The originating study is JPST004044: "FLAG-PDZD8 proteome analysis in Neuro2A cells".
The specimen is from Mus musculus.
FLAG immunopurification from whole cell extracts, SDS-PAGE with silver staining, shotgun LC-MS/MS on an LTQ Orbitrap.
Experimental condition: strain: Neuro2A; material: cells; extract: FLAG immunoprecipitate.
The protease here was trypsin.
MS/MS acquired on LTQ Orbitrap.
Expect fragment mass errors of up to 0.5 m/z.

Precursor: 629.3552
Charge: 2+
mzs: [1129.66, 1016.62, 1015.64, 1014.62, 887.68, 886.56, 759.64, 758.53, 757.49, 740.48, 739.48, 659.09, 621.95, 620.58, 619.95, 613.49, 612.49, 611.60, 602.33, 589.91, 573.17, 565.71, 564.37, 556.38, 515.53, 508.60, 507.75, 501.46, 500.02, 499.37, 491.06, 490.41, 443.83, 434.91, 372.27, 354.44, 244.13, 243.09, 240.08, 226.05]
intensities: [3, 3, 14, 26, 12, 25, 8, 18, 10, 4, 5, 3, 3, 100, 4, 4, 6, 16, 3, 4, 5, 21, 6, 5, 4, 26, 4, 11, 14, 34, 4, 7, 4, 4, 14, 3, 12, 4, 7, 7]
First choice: LEEKKEEKPK, probability 99%
Mods: none
Theoretical neutral mass: 1256.6976 Da
Species: Mus musculus
Identified fragments:
244.13  y2 +PK
501.46  y4 +EK
758.53  y6 +KE
1015.64  y8 +EK
508.60  y8²⁺
243.09  b2 +LE
757.49  b6
1014.62  b8 +EK
556.38  b9²⁺ +P
739.48  b6-H2O
372.27  b3 or y3
886.56  y7 or b7
620.58  precursor-H2O²⁺
759.64  y6 iso1
1016.62  y8 iso1